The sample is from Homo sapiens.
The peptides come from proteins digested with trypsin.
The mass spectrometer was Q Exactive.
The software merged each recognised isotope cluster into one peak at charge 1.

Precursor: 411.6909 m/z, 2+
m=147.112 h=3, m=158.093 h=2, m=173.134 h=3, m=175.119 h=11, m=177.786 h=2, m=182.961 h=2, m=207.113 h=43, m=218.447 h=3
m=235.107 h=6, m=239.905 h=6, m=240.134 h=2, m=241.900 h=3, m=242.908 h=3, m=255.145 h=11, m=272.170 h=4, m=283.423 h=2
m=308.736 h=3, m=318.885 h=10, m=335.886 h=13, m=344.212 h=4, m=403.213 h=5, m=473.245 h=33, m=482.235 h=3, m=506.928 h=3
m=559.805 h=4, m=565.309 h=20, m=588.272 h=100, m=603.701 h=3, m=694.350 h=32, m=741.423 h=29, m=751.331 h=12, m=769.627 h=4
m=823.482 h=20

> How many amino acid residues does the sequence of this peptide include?
7 residues long.

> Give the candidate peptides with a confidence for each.
  AYDNSPR | 0.99

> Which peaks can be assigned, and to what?
175.119 y1 | 272.170 y2 | 473.245 y4 | 588.272 y5 | 751.331 y6 | 235.107 b2 | 158.093 y1-NH3 | 255.145 y2-NH3 | 207.113 a2